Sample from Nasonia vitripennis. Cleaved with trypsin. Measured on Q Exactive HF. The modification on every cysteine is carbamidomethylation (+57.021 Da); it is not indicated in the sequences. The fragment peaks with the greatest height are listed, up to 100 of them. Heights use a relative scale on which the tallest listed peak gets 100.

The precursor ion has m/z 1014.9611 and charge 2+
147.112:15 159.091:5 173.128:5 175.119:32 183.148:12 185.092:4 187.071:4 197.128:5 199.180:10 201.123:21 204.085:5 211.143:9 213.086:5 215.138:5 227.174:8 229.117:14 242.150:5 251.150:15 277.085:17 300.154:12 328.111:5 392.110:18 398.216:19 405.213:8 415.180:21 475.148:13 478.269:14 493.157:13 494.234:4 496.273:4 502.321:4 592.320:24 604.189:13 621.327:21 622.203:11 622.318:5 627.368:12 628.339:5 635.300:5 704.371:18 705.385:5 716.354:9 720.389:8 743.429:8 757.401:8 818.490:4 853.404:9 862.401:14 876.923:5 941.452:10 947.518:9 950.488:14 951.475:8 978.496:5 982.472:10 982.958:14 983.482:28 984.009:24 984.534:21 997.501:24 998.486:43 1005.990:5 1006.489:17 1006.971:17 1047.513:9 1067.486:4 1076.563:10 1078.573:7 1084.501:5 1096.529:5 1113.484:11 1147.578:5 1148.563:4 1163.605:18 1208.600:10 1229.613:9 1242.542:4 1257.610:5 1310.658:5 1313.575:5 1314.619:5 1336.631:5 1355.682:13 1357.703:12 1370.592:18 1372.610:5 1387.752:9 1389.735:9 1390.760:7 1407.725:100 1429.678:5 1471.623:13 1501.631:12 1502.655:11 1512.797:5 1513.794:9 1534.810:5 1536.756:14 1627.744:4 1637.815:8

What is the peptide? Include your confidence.
1. M(ox)EDTEPFSEELLSAMKR - highly likely, 90%

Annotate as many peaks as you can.
| m/z | ion |
|---|---|
| 175.119 | y1 |
| 592.320 | y5 |
| 818.490 | y7 |
| 947.518 | y8 |
| 1076.563 | y9 |
| 1163.605 | y10 |
| 1310.658 | y11 |
| 1407.725 | y12 |
| 704.371 | y12^2 |
| 1536.756 | y13 |
| 1637.815 | y14 |
| 876.923 | y15^2 |
| 941.452 | y16^2 |
| 277.085 | b2 |
| 392.110 | b3 |
| 493.157 | b4 |
| 622.203 | b5 |
| 1389.735 | y12-H2O |
| 213.086 | b2-CH4SO |
| 328.111 | b3-CH4SO |
| 475.148 | b4-H2O |
| 604.189 | b5-H2O |
| 982.958 | p-CH4SO^2 |

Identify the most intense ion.
The peak at m/z 1407.725 comes from y12, that is, the last 12 residues (PFSEELLSAMKR), charge 1+.

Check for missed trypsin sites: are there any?
Missed after K16; count 1.